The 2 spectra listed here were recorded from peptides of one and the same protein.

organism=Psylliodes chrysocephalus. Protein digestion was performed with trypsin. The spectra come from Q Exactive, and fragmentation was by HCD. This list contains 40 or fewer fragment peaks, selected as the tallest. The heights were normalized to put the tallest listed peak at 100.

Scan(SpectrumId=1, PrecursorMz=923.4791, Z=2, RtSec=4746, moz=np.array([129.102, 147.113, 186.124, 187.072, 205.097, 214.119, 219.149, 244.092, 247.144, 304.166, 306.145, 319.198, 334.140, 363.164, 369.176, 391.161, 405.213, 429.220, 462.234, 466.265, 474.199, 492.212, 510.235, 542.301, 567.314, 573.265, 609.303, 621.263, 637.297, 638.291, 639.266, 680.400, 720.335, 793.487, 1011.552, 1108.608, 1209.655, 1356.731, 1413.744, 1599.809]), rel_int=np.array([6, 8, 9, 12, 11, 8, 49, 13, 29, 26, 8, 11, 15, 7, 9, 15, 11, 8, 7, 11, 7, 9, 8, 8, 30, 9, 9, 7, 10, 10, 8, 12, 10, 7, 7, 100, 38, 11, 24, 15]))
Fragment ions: 129.10 y1-H2O, 147.11 y1, 187.07 internal GE, 205.10 internal FG, 219.15 a2, 244.09 internal GEG, 247.14 b2, 304.17 b3, 306.15 internal GFT, 319.20 y3, 334.14 internal FGE, 391.16 internal FGEG, 429.22 internal PSML, 466.27 y4, 542.30 internal PSMLI, 567.31 y5, 609.30 a6, 637.30 b6, 680.40 y6, 720.34 b7-H2O, 793.49 y7, 1011.55 y9, 1108.61 y10, 1209.66 y11, 1356.73 y12, 1413.74 y13, 1599.81 y15
Peptide call: VFGEGFTPSMLITFTAK
Match confidence: 0.99

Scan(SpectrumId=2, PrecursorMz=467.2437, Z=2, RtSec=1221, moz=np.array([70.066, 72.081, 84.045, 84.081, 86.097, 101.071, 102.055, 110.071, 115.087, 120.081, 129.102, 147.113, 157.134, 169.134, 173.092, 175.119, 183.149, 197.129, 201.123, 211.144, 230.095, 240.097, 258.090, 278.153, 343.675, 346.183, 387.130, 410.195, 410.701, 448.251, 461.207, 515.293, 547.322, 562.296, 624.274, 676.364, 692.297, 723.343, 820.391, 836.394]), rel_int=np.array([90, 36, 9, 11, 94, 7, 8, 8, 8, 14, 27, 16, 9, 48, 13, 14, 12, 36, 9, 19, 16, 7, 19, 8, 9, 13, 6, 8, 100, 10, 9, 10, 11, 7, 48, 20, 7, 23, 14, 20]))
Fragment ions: 70.07 imm(P), 72.08 imm(V), 86.10 imm(L/I), 169.13 internal PV-CO, 175.12 y1, 183.15 a2, 197.13 internal PV, 211.14 b2, 346.18 y3, 410.70 y7^2, 461.21 y4, 624.27 y5, 723.34 y6, 820.39 y7
Peptide call: IPVYDGNR
Match confidence: 0.99

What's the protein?
Ancient conserved domain protein 2 (PSYICH_LOCUS13405, A0A9P0DAV9).

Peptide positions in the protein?
VFGEGFTPSMLITFTAK (222-238), IPVYDGNR (540-547).

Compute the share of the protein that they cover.
3%, that is 25 of 917 residues.